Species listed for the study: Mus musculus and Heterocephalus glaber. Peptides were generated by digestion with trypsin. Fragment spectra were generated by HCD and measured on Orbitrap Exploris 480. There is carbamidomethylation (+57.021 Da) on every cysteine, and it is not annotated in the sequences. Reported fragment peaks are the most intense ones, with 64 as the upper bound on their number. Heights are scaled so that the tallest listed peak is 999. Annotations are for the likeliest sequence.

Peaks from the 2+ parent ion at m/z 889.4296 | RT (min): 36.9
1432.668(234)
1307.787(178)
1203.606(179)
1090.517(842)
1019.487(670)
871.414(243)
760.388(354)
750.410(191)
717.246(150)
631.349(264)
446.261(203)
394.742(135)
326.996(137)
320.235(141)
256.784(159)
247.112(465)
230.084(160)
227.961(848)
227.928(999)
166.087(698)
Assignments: 446.261: y4; 631.349: y6 +GQ; 760.388: y7 +E; 1019.487: y9 +MQ; 1090.517: y10 +A; 1203.606: y11 +L; 1432.668: y13 +DN; 247.112: b2 +VM(ox); 871.414: y8-NH3
Peptide call: VM(ox)VDNLAMQEGQEGIK, probability 0.99
Formula: C73H124N20O27S2; Precursor mass error: +3.4 ppm; Bonds covered: 8 of 15; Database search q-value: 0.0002; Source protein: Enoyl-CoA hydratase domain-containing protein 3, mitochondrial (Echdc3, A0AAX6PLG8); Protein positions: 273-288; Protein's organism: Heterocephalus glaber; Order not fixed by the main ion series: V1-M2, D4-N5, M8-Q9, G11-Q12, E13-K16